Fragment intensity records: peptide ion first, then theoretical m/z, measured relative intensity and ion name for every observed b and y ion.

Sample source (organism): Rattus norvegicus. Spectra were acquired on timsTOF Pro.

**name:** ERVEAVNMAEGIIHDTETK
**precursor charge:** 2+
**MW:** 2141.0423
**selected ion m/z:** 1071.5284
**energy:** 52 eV
m/z | intensidad | asignación
286.151 | 29 | b(2)
478.251 | 64 | y(4)
514.262 | 94 | b(4)
730.337 | 100 | y(6)
798.410 | 56 | b(7)
843.421 | 70 | y(7)
929.451 | 43 | b(8)
1000.488 | 64 | b(9)
1013.526 | 55 | y(9)
1186.552 | 9 | b(11)
1458.689 | 51 | y(13)
1549.779 | 32 | b(14)
1664.806 | 44 | b(15)
END

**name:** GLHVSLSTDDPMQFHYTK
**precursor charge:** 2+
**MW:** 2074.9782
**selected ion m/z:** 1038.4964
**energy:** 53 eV
m/z | intensidad | asignación
308.172 | 100 | b(3)
407.240 | 58 | b(4)
411.224 | 36 | y(3)
494.272 | 93 | b(5)
607.356 | 61 | b(6)
1051.503 | 36 | y(8)
1253.583 | 14 | b(12)
1469.637 | 16 | y(12)
1665.769 | 49 | b(15)
END

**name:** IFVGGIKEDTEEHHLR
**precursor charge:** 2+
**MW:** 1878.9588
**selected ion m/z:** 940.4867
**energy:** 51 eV
m/z | intensidad | asignación
261.160 | 100 | b(2)
360.228 | 59 | b(3)
417.250 | 57 | b(4)
425.262 | 37 | y(3)
474.271 | 93 | b(5)
562.321 | 54 | y(4)
587.355 | 45 | b(6)
691.363 | 65 | y(5)
715.450 | 61 | b(7)
820.406 | 86 | y(6)
844.493 | 82 | b(8)
921.454 | 51 | y(7)
959.520 | 48 | b(9)
1036.481 | 52 | y(8)
1165.523 | 62 | y(9)
1189.610 | 38 | b(11)
1293.618 | 44 | y(10)
1318.652 | 36 | b(12)
1406.702 | 32 | y(11)
1463.724 | 42 | y(12)
1520.745 | 22 | y(13)
1619.814 | 62 | y(14)
END

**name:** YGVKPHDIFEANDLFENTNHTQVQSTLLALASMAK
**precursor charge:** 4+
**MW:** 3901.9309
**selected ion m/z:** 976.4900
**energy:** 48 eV
m/z | intensidad | asignación
399.201 | 81 | b(7)²⁺
436.222 | 8 | y(4)
448.255 | 38 | b(4)
455.743 | 100 | b(8)²⁺
507.260 | 22 | y(5)
529.277 | 63 | b(9)²⁺
593.798 | 66 | b(10)²⁺
620.344 | 48 | y(6)
629.317 | 60 | b(11)²⁺
682.367 | 33 | b(6)
743.852 | 61 | b(13)²⁺
800.394 | 60 | b(14)²⁺
804.465 | 22 | y(8)
873.928 | 22 | b(15)²⁺
910.478 | 25 | b(8)
917.549 | 39 | y(9)
938.449 | 37 | b(16)²⁺
995.471 | 27 | b(17)²⁺
1014.531 | 57 | y(19)²⁺
1079.052 | 41 | y(20)²⁺
1105.629 | 47 | y(11)
1152.586 | 60 | y(21)²⁺
1257.626 | 24 | b(11)
1266.642 | 35 | y(23)²⁺
1286.099 | 30 | b(22)²⁺
1335.633 | 50 | b(23)²⁺
END

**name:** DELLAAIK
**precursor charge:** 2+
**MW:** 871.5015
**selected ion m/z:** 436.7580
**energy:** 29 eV
m/z | intensidad | asignación
245.077 | 59 | b(2)
260.197 | 70 | y(2)
331.234 | 85 | y(3)
358.161 | 24 | b(3)
402.271 | 77 | y(4)
515.355 | 100 | y(5)
628.439 | 43 | y(6)
END